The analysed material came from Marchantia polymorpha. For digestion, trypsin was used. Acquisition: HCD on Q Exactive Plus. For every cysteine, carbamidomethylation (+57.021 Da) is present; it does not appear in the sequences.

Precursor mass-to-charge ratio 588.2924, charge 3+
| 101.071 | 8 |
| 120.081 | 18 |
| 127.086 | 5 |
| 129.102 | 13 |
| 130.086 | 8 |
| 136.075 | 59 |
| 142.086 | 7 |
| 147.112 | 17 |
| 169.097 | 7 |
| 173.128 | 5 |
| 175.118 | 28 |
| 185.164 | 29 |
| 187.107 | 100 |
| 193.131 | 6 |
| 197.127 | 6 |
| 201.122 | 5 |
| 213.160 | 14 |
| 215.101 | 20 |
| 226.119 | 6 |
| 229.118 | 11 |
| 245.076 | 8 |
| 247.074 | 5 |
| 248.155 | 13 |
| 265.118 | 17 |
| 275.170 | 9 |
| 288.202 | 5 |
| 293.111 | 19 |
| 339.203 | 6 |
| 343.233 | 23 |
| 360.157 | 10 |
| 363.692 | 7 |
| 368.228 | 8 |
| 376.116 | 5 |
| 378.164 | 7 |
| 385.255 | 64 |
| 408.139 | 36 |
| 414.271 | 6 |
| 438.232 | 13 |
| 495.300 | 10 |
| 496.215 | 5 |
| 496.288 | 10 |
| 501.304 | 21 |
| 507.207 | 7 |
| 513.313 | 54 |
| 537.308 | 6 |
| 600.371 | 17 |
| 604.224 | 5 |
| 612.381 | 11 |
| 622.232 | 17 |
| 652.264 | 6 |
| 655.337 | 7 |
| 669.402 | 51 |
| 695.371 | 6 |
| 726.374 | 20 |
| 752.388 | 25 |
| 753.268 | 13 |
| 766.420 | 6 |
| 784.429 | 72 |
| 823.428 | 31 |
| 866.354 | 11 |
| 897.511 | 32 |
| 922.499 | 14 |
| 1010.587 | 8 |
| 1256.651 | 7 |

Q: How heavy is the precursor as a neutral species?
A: 1761.855 Da, where the mass equals 3 times (m/z − 1.00728).

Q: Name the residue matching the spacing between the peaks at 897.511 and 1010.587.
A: The residue matching the gap of 113.076 is leucine or isoleucine (L/I), residue mass 113.084.

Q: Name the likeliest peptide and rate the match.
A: DVYEDMLLDGVQPLR
Estimated probability: 0.99

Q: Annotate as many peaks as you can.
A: 175.118: y1 +R, 288.202: y2 +L, 385.255: y3 +P, 193.131: y3^2, 513.313: y4 +Q, 612.381: y5 +V, 669.402: y6 +G, 784.429: y7 +D, 897.511: y8 +L, 1010.587: y9 +L, 1256.651: y11 +DM, 215.101: b2 +DV, 378.164: b3 +Y, 507.207: b4 +E, 622.232: b5 +D, 753.268: b6 +M, 866.354: b7 +L, 368.228: y3-17, 495.300: y4-18, 496.288: y4-17, 766.420: y7-18, 360.157: b3-18, 604.224: b5-18, 187.107: a2, 201.122: int(LD-28), 226.119: int(QP), 229.118: int(LD), 245.076: int(ED), 247.074: int(DM), 265.118: int(YE-28), 293.111: int(YE), 339.203: int(QPL), 376.116: int(EDM), 408.139: int(YED), 101.071: immonium Q, 136.075: immonium Y
Likely interfering peptide: VIEAGANALVAGSAVYGAK (3+, m/z 587.66): 147.112: y1, 213.160: b2, 275.170: y3, 438.232: y4, 655.337: b7, 695.371: y7, 726.374: b8, 752.388: y8, 823.428: y9, 922.499: y10